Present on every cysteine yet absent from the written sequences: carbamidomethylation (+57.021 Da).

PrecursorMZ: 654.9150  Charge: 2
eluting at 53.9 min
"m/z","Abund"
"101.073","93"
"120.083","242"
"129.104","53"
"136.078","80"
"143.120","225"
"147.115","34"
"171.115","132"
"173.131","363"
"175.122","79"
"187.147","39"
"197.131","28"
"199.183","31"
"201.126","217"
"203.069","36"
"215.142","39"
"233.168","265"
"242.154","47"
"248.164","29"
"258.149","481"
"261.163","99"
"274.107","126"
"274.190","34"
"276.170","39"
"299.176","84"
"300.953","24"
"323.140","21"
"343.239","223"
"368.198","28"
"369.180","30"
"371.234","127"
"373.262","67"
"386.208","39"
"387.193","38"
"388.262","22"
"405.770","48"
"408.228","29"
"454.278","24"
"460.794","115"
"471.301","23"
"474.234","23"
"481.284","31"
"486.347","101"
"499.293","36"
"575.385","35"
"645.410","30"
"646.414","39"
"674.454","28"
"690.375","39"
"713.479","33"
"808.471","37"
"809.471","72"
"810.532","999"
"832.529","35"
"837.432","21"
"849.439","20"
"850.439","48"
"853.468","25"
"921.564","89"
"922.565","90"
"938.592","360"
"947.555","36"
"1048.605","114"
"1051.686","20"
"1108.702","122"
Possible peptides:
- SLGIQPNIIVVR: 85%
- SLGIQPNILVVR: 15%
Calculated mass: 1307.7925 Da
Precursor mass error: +17.5 ppm
What each peak is under the best match: 175.122 [y1] | 274.190 [y2] | 373.262 [y3] | 486.347 [y4] | 713.479 [y6] | 810.532 [y7] | 405.770 [y7(2+)] | 938.592 [y8] | 1051.686 [y9] | 1108.702 [y10] | 201.126 [b2] | 258.149 [b3] | 371.234 [b4] | 499.293 [b5] | 921.564 [y8-NH3] | 481.284 [b5-H2O] | 173.131 [a2] | 343.239 [a4] | 471.301 [a5] | 143.120 [int(LG-CO)] | 171.115 [int(LG)] | 242.154 [int(IQ)] | 299.176 [int(GIQ)] | 101.073 [imm. Q] | 922.565 [y8-NH3 M+1]

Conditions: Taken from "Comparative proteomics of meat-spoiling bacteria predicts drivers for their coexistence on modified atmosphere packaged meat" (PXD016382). The sample: material: bacterial cells; medium: meat simulation medium; time: exponential growth phase. The digestion used trypsin. Instrument: Q Exactive HF-X, HCD.